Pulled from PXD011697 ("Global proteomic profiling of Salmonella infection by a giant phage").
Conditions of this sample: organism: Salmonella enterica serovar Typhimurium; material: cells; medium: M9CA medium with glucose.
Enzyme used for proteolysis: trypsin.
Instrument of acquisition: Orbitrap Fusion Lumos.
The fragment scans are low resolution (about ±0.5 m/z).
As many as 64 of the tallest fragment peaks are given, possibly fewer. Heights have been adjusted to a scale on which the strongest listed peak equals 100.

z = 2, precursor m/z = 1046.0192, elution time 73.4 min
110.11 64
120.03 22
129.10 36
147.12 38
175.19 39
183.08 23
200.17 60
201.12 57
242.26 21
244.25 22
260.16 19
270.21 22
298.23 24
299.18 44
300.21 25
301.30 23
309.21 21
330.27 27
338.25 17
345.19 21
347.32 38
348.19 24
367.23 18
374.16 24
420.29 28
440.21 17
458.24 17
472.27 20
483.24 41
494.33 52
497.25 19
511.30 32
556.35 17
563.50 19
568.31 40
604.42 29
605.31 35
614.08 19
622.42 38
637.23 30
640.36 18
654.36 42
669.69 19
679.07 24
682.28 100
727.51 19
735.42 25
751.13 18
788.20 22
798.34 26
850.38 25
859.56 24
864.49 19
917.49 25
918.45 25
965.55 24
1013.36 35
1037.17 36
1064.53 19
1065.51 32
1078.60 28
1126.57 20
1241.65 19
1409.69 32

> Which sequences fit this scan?
VNC(cam)HGNPAYLTEIQFSLK
Assignment confidence: 99%

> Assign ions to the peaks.
110.11 (immonium H) | 120.03 (immonium F) | 129.10 (y1-H2O) | 147.12 (y1) | 242.26 (y2-H2O) | 260.16 (y2) | 330.27 (y3-NH3) | 347.32 (y3) | 374.16 (b3) | 483.24 (a4) | 494.33 (y4) | 511.30 (b4) | 568.31 (b5) | 604.42 (y5-H2O) | 605.31 (y5-NH3 or b11-H2O²⁺) | 622.42 (y5) | 679.07 (b12²⁺) | 682.28 (b6) | 735.42 (y6) | 850.38 (b8) | 859.56 (y15²⁺) | 864.49 (y7) | 965.55 (y8) | 1013.36 (b9) | 1037.17 (prec-H2O²⁺) | 1078.60 (y9) | 1126.57 (b10) | 1241.65 (y10) | 1409.69 (y12)

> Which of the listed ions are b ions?
b3, b4, b5, b6, b8, b9, b10 and b12.